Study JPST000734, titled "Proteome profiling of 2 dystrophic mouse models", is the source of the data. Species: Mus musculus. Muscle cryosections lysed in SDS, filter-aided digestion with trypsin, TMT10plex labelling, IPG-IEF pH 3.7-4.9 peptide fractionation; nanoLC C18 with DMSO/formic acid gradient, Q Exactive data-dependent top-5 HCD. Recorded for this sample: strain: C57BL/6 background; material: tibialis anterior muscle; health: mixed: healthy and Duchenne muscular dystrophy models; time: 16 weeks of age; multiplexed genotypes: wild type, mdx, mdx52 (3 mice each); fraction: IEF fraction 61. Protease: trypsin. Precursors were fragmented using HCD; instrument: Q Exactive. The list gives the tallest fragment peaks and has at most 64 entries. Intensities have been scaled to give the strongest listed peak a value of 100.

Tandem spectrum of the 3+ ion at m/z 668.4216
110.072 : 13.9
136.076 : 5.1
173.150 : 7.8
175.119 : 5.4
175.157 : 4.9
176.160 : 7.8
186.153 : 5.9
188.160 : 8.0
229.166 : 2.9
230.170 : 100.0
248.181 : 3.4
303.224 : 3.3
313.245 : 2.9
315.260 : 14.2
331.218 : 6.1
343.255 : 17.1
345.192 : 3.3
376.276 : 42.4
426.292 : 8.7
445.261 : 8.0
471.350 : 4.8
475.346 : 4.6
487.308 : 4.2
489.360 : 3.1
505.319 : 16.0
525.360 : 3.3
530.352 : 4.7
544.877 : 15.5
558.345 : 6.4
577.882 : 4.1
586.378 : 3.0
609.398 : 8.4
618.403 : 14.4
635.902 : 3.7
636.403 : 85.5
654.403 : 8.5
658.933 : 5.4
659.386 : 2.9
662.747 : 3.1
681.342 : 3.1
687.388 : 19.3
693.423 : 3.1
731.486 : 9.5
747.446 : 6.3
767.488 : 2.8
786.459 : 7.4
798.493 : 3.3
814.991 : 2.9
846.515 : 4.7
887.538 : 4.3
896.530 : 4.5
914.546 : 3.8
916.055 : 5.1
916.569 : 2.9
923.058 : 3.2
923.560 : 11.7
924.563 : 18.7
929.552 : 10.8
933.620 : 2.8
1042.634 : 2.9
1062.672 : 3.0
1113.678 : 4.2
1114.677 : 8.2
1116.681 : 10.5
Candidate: [TMT6plex]-TNLEVEK[TMT6plex]LLEK[TMT6plex]
Assignment confidence: fairly high, 90%
Modifications: a TMT 6/10/11-plex tag on the N-terminus, a TMT 6/10/11-plex tag on K7 and a TMT 6/10/11-plex tag on K11
Molecular formula: C82[13C]12H162N17[15N]3O26
Calculated mass: 2002.2283 Da
Mass error: +7.3 ppm
Explained intensity: 44%
Bond coverage: 10 of 10
Precursor neutral mass: 2002.243 Da
Annotation:
110.072 : 13.9 (unknown)
136.076 : 5.1 (unknown)
173.150 : 7.8 (unknown)
175.119 : 5.4 (unknown)
175.157 : 4.9 (unknown)
176.160 : 7.8 (unknown)
186.153 : 5.9 (unknown)
188.160 : 8.0 (unknown)
229.166 : 2.9 (unknown)
230.170 : 100.0 (cleaved tag)
248.181 : 3.4 (unknown)
303.224 : 3.3 (a1)
313.245 : 2.9 (unknown)
315.260 : 14.2 (unknown)
331.218 : 6.1 (b1)
343.255 : 17.1 (unknown)
345.192 : 3.3 (unknown)
376.276 : 42.4 (y1)
426.292 : 8.7 (unknown)
445.261 : 8.0 (b2)
471.350 : 4.8 (unknown)
475.346 : 4.6 (unknown)
487.308 : 4.2 (y2-H2O)
489.360 : 3.1 (unknown)
505.319 : 16.0 (y2)
525.360 : 3.3 (unknown)
530.352 : 4.7 (a3)
544.877 : 15.5 (y5 2+)
558.345 : 6.4 (b3)
577.882 : 4.1 (unknown)
586.378 : 3.0 (int VEK[TMT6plex])
609.398 : 8.4 (y6 2+)
618.403 : 14.4 (y3)
635.902 : 3.7 (unknown)
636.403 : 85.5 (unknown)
654.403 : 8.5 (unknown)
658.933 : 5.4 (y7 2+)
659.386 : 2.9 (unknown)
662.747 : 3.1 (precursor-NH3 3+)
681.342 : 3.1 (unknown)
687.388 : 19.3 (b4)
693.423 : 3.1 (b8 2+)
731.486 : 9.5 (y4)
747.446 : 6.3 (unknown)
767.488 : 2.8 (unknown)
786.459 : 7.4 (b5)
798.493 : 3.3 (unknown)
814.991 : 2.9 (unknown)
846.515 : 4.7 (unknown)
887.538 : 4.3 (unknown)
896.530 : 4.5 (unknown)
914.546 : 3.8 (unknown)
916.055 : 5.1 (unknown)
916.569 : 2.9 (unknown)
923.058 : 3.2 (unknown)
923.560 : 11.7 (unknown)
924.563 : 18.7 (unknown)
929.552 : 10.8 (unknown)
933.620 : 2.8 (unknown)
1042.634 : 2.9 (unknown)
1062.672 : 3.0 (unknown)
1113.678 : 4.2 (unknown)
1114.677 : 8.2 (unknown)
1116.681 : 10.5 (unknown)